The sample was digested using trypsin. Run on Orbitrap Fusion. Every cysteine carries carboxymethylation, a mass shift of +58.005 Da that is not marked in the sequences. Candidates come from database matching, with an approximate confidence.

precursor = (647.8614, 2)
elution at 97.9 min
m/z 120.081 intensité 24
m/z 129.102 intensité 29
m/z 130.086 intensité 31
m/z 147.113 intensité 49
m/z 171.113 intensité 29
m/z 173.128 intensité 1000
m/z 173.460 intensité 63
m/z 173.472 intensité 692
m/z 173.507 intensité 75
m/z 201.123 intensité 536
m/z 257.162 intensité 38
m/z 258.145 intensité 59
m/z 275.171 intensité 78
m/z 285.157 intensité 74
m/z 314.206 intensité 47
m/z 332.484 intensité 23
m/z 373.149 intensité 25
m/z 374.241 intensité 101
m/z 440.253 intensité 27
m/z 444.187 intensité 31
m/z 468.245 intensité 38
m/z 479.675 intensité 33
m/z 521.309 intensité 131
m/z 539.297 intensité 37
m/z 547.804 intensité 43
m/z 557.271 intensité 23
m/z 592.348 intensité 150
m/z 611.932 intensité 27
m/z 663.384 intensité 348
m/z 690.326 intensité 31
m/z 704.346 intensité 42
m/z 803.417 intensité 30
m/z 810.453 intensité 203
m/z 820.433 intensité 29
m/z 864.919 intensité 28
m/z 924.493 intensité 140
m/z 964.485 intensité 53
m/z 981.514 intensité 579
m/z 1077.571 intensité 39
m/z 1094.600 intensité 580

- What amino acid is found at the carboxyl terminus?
  Lysine (K).

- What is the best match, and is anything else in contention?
  TVLGNFAAFVQK [0.99]

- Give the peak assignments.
  * 173.13 = a2
* 1094.60 = y10
* 981.51 = y9
* 201.12 = b2
* 663.38 = y6
* 810.45 = y7
* 592.35 = y5
* 924.49 = y8
* 521.31 = y4
* 374.24 = y3
* 275.17 = y2
* 285.16 = internal LGN
* 258.15 = y2-NH3
* 964.49 = y9-NH3
* 147.11 = y1
* 314.21 = b3
* 547.80 = y10++
* 1077.57 = y10-NH3
* 257.16 = y2-H2O
* 468.25 = b5-NH3
* 130.09 = y1-NH3
* 129.10 = y1-H2O
* 171.11 = internal LG
* 120.08 = Imm-F